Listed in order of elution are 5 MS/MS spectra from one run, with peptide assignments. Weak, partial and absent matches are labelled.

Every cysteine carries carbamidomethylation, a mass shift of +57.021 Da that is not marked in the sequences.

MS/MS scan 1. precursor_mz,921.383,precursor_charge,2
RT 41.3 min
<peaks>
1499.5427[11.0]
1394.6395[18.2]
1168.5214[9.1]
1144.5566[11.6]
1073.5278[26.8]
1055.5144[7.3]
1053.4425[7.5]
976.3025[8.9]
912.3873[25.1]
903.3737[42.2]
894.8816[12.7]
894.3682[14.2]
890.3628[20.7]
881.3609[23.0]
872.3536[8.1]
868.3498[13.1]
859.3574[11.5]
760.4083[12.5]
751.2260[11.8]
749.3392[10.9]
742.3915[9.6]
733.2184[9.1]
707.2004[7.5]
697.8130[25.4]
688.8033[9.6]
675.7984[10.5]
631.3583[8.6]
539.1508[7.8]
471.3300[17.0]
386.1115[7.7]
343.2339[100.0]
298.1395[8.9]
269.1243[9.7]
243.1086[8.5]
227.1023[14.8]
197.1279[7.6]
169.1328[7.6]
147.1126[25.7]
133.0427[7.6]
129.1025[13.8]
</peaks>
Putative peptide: EGTCPEAPTDECKPVK with an aluminium ion in place of three protons (+23.958 Da) (unlocalised)
Conf.: 90%
Peak assignments: 129.1025 [y1-H2O] | 133.0427 [C(cam) immonium] | 147.1126 [y1] | 169.1328 [int. PV-CO] | 197.1279 [int. PV] | 343.2339 [y3] | 471.3300 [y4] | 631.3583 [y5] | 688.8033 [y12-H2O^2+] | 697.8130 [y12^2+] | 742.3915 [y6-H2O] | 751.2260 [b7-H2O] | 760.4083 [y6] | 912.3873 [precursor-H2O^2+] | 1055.5144 [y9-H2O] | 1073.5278 [y9] | 1144.5566 [y10] | 1499.5427 [b13]

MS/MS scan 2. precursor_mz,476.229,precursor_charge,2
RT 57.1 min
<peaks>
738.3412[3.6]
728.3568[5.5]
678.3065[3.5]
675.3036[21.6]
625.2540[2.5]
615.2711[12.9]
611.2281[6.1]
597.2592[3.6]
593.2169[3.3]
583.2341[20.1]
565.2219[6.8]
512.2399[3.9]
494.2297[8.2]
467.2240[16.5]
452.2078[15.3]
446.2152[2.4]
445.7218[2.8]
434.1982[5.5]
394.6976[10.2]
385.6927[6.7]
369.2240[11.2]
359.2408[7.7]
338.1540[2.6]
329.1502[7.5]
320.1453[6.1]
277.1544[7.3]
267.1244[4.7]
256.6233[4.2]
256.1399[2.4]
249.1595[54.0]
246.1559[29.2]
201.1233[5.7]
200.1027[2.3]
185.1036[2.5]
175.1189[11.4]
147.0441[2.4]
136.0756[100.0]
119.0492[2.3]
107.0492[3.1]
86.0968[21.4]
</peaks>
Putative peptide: YLYEIAR + an aluminium ion in place of three protons (+23.958 Da) (site open)
Conf.: 90%
Peak assignments: 86.0968 [L/I immonium] | 136.0756 [Y immonium] | 175.1189 [y1] | 246.1559 [y2] | 249.1595 [a2] | 256.6233 [y4^2+] | 277.1544 [b2] | 329.1502 [y5-H2O^2+] | 338.1540 [y5^2+] | 359.2408 [y3] | 385.6927 [y6-H2O^2+] | 394.6976 [y6^2+] | 467.2240 [precursor-H2O^2+] | 494.2297 [y4-H2O] | 512.2399 [y4] | 565.2219 [a4] | 593.2169 [b4] | 675.3036 [y5]

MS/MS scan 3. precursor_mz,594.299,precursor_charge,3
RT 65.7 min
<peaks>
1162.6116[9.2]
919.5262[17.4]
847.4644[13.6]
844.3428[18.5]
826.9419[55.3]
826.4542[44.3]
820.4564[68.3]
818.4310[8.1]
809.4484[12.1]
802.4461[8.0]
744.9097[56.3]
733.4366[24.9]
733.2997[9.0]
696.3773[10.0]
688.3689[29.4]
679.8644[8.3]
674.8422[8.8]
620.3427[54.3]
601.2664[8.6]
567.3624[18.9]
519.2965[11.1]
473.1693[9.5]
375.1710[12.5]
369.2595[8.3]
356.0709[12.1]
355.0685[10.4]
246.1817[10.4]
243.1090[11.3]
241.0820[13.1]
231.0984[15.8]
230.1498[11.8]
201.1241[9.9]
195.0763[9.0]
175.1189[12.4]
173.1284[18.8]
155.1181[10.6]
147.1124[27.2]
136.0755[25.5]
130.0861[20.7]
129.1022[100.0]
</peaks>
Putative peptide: EEMTKN[Deamidated]QVSLTCLVK
Conf.: 80%
Next best: EEMTKNQ[Deamidated]VSLTCLVK (20%)
The site of the modification is ambiguous.
Peak assignments under the best match: 129.1022 [y1-H2O] | 130.0861 [y1-NH3] | 147.1124 [y1] | 231.0984 [a2] | 241.0820 [b2-H2O] | 246.1817 [y2] | 375.1710 [int. LTC] | 473.1693 [b4-H2O] | 519.2965 [y4] | 601.2664 [b5-H2O] | 620.3427 [y5] | 696.3773 [y12^2+] | 733.4366 [y6] | 802.4461 [y7-H2O] | 820.4564 [y7] | 844.3428 [b7-H2O] | 919.5262 [y8] | 1162.6116 [y10]

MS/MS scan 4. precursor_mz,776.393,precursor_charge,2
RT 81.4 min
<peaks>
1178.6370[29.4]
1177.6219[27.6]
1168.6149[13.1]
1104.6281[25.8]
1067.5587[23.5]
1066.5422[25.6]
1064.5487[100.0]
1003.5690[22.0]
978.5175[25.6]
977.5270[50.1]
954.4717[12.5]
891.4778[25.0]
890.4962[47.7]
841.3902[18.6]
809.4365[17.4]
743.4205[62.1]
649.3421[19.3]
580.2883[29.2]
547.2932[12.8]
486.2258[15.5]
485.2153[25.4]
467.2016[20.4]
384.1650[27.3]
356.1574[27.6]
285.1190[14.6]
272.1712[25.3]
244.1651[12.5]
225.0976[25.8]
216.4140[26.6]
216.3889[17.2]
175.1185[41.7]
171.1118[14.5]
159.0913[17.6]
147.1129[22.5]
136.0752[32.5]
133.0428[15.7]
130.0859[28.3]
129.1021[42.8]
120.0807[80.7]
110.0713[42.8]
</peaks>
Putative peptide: [Delta:H(2)C(2)]-YGHTLIQPFM[Oxidation]FR
Conf.: 35%
Peak assignments: 110.0713 [H immonium] | 120.0807 [F immonium] | 136.0752 [Y immonium] | 175.1185 [y1] | 384.1650 [b3] | 467.2016 [b4-H2O] | 485.2153 [b4] | 580.2883 [b5-H2O] | 649.3421 [y5-CH4SO] | 841.3902 [y6] | 954.4717 [y7] | 1003.5690 [y8-CH4SO] | 1066.5422 [b9-NH3] | 1067.5587 [y8] | 1168.6149 [y9]

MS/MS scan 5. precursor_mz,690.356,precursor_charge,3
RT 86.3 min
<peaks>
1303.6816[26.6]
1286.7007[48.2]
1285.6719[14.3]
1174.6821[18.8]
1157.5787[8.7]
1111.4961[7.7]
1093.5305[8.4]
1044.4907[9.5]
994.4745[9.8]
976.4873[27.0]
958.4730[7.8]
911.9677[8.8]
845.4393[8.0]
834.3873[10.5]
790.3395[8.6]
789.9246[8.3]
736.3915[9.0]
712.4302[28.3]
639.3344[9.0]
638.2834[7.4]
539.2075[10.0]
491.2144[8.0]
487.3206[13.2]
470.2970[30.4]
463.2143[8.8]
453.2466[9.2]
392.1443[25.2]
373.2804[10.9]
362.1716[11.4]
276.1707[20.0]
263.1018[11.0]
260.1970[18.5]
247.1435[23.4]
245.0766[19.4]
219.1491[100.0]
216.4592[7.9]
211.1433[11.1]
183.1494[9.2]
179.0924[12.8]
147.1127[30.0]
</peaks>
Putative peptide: VFDEFKPLVEEPQNLIK + an aluminium ion in place of three protons (+23.958 Da) (site open)
Conf.: 90%
Peak assignments: 147.1127 [y1] | 183.1494 [int. PL-CO] | 211.1433 [int. PL] | 219.1491 [a2] | 245.0766 [int. DE] | 247.1435 [b2] | 260.1970 [y2] | 263.1018 [int. FD] | 276.1707 [int. FK] | 362.1716 [b3] | 373.2804 [y3] | 392.1443 [int. FDE] | 453.2466 [int. PQNL] | 463.2143 [a4] | 470.2970 [y4-NH3] | 487.3206 [y4] | 491.2144 [b4] | 638.2834 [b5] | 712.4302 [y6] | 789.9246 [y13^2+] | 845.4393 [y14-H2O^2+] | 911.9677 [y15^2+] | 994.4745 [y8] | 1093.5305 [y9] | 1285.6719 [y11-H2O] | 1303.6816 [y11]

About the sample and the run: Organism: Homo sapiens. Conditions of this sample: material: wound fluid; clinical group: fingertip amputation wound; treatment: silicone finger cap. The proteins had been digested by trypsin. Instrument | Q Exactive HF.